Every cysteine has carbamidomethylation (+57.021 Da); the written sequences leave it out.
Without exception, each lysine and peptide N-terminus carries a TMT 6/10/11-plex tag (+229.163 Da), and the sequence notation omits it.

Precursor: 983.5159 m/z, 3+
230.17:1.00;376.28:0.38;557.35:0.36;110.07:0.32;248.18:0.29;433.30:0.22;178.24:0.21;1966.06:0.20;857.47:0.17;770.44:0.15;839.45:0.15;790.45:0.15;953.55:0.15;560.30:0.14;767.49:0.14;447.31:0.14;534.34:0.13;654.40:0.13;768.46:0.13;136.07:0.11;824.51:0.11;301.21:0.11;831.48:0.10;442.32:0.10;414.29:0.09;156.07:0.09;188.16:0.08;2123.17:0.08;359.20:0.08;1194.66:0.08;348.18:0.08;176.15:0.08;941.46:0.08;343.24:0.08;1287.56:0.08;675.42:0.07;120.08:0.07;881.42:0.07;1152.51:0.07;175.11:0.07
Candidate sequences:
1. ATM[+15.9949]QTYCDAILQIPELSPHSAK (0.90)
Modified residues: oxidation on M3
Formula: C123[13C]8H212N30[15N]2O40S2
Monoisotopic mass: 2947.5189 Da
Precursor error: +2.4 ppm
Matched intensity: 41%
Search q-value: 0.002
Taxon: Homo sapiens
Order not fixed by the main ion series: T2-Y6, C7-A9, I10-I13, P14-S17, P18-H19
Fragment matches: 230.17 is cleaved tag | 376.28 is y1 | 110.07 is Imm-H | 447.31 is y2 | 534.34 is y3 | 768.46 is y5 | 301.21 is b1 | 831.48 is y13^2 | 1194.66 is y9 | 941.46 is b6 | 1287.56 is b9 | 1152.51 is b8-CH4SO

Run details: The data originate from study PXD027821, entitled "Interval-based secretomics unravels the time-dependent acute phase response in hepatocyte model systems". The origin of the sample is Homo sapiens. Digestion of the proteins employed trypsin. What were the spectra measured on? Q Exactive.